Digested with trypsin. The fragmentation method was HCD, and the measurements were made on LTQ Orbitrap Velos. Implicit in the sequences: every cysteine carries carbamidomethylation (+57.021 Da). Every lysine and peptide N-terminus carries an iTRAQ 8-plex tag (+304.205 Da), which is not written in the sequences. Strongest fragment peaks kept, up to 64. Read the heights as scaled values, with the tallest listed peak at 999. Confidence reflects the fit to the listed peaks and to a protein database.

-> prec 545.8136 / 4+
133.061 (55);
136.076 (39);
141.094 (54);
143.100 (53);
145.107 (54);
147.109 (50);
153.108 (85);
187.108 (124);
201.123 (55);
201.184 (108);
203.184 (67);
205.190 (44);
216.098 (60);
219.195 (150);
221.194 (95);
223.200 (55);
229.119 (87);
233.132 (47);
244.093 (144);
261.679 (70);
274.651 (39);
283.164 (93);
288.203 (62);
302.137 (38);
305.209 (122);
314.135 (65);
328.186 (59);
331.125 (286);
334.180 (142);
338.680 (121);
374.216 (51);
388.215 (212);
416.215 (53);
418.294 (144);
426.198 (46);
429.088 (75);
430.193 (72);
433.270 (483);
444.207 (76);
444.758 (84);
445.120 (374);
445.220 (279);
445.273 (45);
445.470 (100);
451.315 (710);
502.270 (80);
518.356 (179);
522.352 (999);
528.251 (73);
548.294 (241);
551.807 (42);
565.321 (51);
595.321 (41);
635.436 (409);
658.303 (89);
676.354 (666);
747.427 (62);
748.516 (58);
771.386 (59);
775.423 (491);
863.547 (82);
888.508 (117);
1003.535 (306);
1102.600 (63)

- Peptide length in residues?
  15 amino acid residues.

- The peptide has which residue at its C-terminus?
  Residue: lysine (K).

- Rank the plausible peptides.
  {"QDQVLDVSGADILAK": 0.99}

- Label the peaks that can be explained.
  451.315,y_1
522.352,y_2
261.679,y_2 2+
635.436,y_3
748.516,y_4
863.547,y_5
433.270,b_1
548.294,b_2
676.354,b_3
775.423,b_4
888.508,b_5
1003.535,b_6
1102.600,b_7
747.427,a_4
187.108,int. VS
201.123,int. LD-CO
216.098,int. SGA
229.119,int. LD
244.093,int. DQ
302.137,int. DVS
328.186,int. VLD
331.125,int. SGAD
305.209,intact tag

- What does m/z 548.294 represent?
  The ion b_2 accounts for m/z 548.294: the first 2 residues (QD), charge 1+.